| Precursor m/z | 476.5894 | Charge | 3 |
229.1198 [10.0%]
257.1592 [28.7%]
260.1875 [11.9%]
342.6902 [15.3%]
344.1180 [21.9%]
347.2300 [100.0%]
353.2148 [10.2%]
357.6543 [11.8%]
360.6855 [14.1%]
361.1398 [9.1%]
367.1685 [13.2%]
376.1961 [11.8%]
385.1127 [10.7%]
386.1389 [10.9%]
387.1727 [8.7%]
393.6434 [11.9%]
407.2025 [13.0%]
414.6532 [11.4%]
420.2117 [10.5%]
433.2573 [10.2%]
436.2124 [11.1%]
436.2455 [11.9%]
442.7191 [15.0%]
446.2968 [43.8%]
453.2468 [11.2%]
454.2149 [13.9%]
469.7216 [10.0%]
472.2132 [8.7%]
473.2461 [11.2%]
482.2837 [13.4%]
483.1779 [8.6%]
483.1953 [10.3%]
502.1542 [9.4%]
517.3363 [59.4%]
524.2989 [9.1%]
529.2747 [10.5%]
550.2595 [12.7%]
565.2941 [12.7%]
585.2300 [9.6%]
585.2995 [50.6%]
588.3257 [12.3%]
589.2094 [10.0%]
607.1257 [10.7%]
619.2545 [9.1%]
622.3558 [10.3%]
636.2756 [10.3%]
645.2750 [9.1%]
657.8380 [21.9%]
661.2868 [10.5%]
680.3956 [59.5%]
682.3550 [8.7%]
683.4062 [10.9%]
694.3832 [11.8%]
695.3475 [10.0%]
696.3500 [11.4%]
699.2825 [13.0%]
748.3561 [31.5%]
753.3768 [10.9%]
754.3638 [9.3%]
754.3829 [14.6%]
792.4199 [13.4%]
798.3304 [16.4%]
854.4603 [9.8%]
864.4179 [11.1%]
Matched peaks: y3 +SLK at 347.2300, y4 +V at 446.2968, y5 +A at 517.3363, y6 +Y at 680.3956, y12²⁺ at 657.8380, b6 at 585.2995, b7 +Y at 748.3561, b5-NH3 at 453.2468, int(NGGD) at 344.1180
Shortlist:
  LKNGGDYYAVSLK [very high, 99%]
Modified residues: none
Precursor mass error: +0.5 ppm
Intensity explained: 39%
Source protein: Conserved hypothetical cytosolic protein (CCNA_01139, A0A0H3C6K4)
Measured neutral mass: 1426.746 Da

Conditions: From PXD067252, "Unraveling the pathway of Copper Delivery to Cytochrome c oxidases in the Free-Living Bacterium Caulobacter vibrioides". The biological material was derived from Caulobacter vibrioides NA1000. The sample: strain: NA1000; material: whole cells. Proteins were cut into peptides with trypsin. Which instrument? timsTOF Pro.